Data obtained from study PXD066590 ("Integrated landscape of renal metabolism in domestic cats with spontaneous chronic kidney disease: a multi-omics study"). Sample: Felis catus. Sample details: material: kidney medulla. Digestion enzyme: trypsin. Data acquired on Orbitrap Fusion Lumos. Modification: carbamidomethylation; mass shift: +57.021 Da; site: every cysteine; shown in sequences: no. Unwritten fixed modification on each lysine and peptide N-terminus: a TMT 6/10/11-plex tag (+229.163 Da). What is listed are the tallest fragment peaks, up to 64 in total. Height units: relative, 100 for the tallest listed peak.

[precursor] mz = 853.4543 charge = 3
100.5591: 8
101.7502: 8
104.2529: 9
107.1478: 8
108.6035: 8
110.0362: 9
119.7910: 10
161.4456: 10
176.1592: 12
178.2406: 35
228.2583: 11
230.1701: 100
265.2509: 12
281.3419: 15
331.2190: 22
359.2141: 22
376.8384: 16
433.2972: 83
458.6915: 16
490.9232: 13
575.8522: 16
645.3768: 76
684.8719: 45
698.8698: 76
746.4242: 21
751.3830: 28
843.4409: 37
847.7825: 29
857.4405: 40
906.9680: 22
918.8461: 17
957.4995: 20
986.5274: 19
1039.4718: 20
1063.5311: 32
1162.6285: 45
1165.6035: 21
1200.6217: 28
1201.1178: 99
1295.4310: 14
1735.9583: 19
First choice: ETQYQCKPGYVTPDGK (prob. 99%)
Calculated mass: 2557.3455 Da | Intensity explained: 55% | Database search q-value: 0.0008 | Source protein: Sushi domain-containing protein (CFH, A0ABI7ZF47) | Protein's organism: Felis catus | Residues whose order the peaks leave open: T2-Y4, Q5-C6, P8-Y10, P13-D14, G15-K16
Peak identities:
mz,ion
230.1701,intact tag
433.2972,y2
645.3768,y4
698.8698,b7²⁺
1162.6285,y9
857.4405,b10²⁺
1063.5311,b14²⁺
847.7825,precursor-NH3³⁺
751.3830,b4
359.2141,b1
331.2190,a1
906.9680,b11²⁺
746.4242,y5
957.4995,b12²⁺
1039.4718,b6